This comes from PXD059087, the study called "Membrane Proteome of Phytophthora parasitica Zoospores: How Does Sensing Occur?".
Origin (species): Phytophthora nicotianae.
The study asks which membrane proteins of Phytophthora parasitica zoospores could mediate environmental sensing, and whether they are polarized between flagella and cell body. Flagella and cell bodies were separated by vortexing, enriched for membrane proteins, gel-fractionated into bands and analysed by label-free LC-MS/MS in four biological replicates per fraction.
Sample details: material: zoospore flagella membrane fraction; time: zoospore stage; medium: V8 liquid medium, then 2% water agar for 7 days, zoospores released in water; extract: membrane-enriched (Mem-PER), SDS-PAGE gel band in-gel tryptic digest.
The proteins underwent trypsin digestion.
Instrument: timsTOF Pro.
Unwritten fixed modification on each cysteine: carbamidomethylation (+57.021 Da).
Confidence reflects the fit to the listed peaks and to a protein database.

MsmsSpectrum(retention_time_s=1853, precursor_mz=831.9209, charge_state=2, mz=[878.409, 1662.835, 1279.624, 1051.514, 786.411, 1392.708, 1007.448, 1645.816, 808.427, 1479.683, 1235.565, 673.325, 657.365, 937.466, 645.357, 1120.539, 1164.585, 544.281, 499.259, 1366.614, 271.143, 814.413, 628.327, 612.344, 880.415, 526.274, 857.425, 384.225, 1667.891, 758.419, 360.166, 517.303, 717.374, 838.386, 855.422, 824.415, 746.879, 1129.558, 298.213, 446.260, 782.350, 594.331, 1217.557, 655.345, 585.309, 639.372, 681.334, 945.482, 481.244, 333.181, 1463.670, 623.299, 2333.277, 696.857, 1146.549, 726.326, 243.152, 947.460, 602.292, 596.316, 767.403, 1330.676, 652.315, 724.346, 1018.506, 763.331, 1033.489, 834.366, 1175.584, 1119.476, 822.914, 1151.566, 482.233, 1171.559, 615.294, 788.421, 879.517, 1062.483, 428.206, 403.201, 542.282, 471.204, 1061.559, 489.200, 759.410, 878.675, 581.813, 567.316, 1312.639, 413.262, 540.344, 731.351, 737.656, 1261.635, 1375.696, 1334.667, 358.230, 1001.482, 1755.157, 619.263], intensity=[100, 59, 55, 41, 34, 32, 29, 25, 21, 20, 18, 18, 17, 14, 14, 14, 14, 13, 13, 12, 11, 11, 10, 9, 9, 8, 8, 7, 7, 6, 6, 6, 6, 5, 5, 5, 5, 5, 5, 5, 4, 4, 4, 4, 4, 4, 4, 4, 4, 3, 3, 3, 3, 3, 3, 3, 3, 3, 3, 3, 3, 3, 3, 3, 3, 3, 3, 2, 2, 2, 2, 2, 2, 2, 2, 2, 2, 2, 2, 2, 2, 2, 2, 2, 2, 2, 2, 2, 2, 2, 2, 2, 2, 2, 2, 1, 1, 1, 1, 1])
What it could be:
* NGVIDLNEYQALDAK, 0.99
PTMs: none | Molecular formula: C72H115N19O26 | Theoretical neutral mass: 1661.8261 Da | Precursor error: +0.7 ppm | Measured neutral mass: 1661.827 Da | Residues whose order the peaks leave open: N1-V3, D13-K15
Peak annotations:
b3	271.143
y3	333.181
b4	384.225
y4	446.260
b5-H2O	481.244
b5-NH3	482.233
b5	499.259
y5	517.303
b6-H2O	594.331
b6	612.344
y6-NH3	628.327
y6	645.357
y12++	696.857
y7	808.427
precursor-H2O++	822.914
b8-NH3	838.386
b8	855.422
y8	937.466
b9-NH3	1001.482
b9	1018.506
y9-H2O	1033.489
y9	1051.514
b10	1146.549
y10	1164.585
b11	1217.557
y11-H2O	1261.635
y11	1279.624
b12-H2O	1312.639
b12	1330.676
y12-NH3	1375.696
y12	1392.708
precursor	1662.835
Likely also present: AILMDLEPGTM[+15.9949]DSVR [z=2] - b3 298.213, b5 544.281, b6 657.365, b7 786.411, y8 878.409, y9 1007.448, y10 1120.539, y11 1235.565, y12 1366.614, y13 1479.683